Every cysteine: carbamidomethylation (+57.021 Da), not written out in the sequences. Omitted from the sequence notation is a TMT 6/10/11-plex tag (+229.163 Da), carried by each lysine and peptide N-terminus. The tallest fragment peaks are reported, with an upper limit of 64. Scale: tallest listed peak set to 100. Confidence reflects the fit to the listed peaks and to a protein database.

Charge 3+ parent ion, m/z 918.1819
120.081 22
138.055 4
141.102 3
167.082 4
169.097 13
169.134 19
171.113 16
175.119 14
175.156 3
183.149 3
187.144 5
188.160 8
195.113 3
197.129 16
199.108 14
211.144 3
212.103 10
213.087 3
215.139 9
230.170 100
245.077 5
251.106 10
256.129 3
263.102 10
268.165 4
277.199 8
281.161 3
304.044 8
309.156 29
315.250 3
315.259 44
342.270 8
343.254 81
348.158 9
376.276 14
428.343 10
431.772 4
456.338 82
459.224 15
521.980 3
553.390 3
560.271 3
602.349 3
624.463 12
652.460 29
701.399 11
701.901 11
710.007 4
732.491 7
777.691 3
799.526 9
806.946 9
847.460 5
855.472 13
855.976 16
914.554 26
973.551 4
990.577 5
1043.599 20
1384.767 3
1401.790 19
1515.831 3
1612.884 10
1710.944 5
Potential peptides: {"ILPVFDEPPNPTNVEESLKR": "99%"}
PTMs: only the fixed ones
Chemical formula: C119[13C]8H204N28[15N]2O37
Intensity explained: 83%
Bonds covered: 14 of 19
Taxon: Mus musculus
Observed mass: 2751.524 Da
Order not fixed by the main ion series: P11-T12, N13-V14, S17-K19
What each peak is:
| m/z | ion |
|---|---|
| 230.170 | whole tag |
| 456.338 | b2 |
| 343.254 | b1 |
| 315.259 | a1 |
| 652.460 | b4 |
| 309.156 | int. PPN |
| 914.554 | b6 |
| 120.081 | imm(F) |
| 1043.599 | b7 |
| 1401.790 | y10 |
| 169.134 | int. PV-CO |
| 855.976 | y13^2+ iso1 |
| 197.129 | int. PV |
| 171.113 | int. PT-CO |
| 459.224 | int. PVFD |
| 199.108 | int. PT |
| 175.119 | y1 |
| 855.472 | y13^2+ |
| 624.463 | a4 |
| 701.901 | y10^2+ iso1 |
| 701.399 | y10^2+ |
| 212.103 | int. PN |
| 263.102 | int. FD |
| 1612.884 | y12 |
| 428.343 | a2 |
| 799.526 | b5 |
| 806.946 | y12^2+ |
| 732.491 | y4 |
| 245.077 | int. DE |
| 990.577 | y6 |
| 973.551 | y6-NH3 |
| 602.349 | y8^2+ |
| 183.149 | int. LP-CO |
| 195.113 | int. PP |
| 553.390 | b3 |
| 1384.767 | y10-NH3 |
| 1515.831 | y11 |
| 211.144 | int. LP |

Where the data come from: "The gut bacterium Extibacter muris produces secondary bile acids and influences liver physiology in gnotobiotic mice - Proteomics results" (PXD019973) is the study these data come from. Species of origin: Mus musculus. The sample: material: liver. Proteins were proteolysed with trypsin. For these measurements the instrument was Q Exactive HF.